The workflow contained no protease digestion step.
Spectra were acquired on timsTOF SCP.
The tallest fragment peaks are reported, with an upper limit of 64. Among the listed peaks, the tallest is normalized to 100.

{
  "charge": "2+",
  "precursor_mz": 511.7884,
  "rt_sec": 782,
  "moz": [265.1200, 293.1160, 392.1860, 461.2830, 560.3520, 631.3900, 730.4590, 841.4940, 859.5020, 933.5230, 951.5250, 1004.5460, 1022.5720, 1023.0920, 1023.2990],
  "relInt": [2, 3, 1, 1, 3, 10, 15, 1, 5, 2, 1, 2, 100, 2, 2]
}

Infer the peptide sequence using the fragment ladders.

Precursor neutral mass is 1021.562 Da (m/z 511.7884, charge state 2+).

y series, C-terminal end first, starting from the mass of water plus a proton (19.018):
y(n) 461.2830: +442.2652 = a stretch that the mass alone does not identify
y(n) 560.3520: +99.0690 = V
y(n) 631.3900: +71.0380 = A
y(n) 730.4590: +99.0690 = V
y(n) 859.5020: +129.0430 = E
Step from the final y ion to the whole peptide (MH+): 163.07 = Y

From a start of one proton (1.007), the b ions read from the N-terminal end:
b2 293.1160: +292.1087 = a gap that could be E + Y
b3 392.1860: +99.0700 = V
b(n) 933.5230: +541.3370 = a stretch that the mass alone does not identify
Last b ion to whole peptide (MH+, less water): 71.04 = A

b 933.5230 plus y 461.2830 differs from the neutral mass plus two protons by 371.23 = a stretch that the mass alone does not identify

Sequence with mass gaps: YEVAV[371.23]A.

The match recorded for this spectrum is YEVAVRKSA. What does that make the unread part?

The gap of 371.23 is RKS, calculated 371.228.
Total: 1021.556 Da calculated, 1021.562 Da from the precursor.

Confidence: 99%
Annotation: a2 (265.1200); b2 (293.1160); b3 (392.1860); y4 (461.2830); y5 (560.3520); y6 (631.3900); y7 (730.4590); y8-H2O (841.4940); y8 (859.5020); b8 (933.5230); p (1022.5720)